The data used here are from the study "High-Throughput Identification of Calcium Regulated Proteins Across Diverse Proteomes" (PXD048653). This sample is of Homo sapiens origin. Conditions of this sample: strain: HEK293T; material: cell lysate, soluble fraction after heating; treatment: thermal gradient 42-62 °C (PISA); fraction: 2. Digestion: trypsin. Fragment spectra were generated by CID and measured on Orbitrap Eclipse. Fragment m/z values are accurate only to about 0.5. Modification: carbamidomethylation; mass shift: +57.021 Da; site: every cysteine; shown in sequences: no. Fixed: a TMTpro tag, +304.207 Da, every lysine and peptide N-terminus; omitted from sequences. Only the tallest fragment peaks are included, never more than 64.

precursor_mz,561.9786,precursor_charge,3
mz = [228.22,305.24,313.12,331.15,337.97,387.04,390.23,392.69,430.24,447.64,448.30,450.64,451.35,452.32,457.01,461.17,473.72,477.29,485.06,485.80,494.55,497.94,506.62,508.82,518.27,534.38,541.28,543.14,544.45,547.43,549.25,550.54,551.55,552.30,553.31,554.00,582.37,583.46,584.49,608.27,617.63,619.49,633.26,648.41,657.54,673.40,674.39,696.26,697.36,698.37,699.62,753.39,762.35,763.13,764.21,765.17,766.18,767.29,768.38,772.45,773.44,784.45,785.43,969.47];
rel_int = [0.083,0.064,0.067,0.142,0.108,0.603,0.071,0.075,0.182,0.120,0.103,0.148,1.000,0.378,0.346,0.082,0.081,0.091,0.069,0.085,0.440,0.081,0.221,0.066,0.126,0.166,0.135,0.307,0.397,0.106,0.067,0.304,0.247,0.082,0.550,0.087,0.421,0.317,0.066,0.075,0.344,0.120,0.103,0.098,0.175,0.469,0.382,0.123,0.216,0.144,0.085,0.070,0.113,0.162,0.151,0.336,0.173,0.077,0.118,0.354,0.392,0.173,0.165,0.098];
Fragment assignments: 451.35 y1 | 387.04 b5²⁺ | 673.40 b4 | 494.55 b7²⁺ | 582.37 y2 | 452.32 y1 M+1 | 772.45 b5 | 457.01 y5²⁺ | 617.63 b9²⁺ | 506.62 y6²⁺ | 697.36 y3 | 784.45 y4 | 477.29 b2 | 392.69 y4²⁺ | 608.27 b9-H2O²⁺
Assignment: GDPVVQSDMK (99%)
Modified residues: only the fixed ones | Monoisotopic mass: 1682.9159 Da | Share of listed intensity explained: 41% | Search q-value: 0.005 | Source protein: Heat shock 70 kDa protein 1A (HSPA1A, P0DMV8) | Termini: one end was not made by the enzyme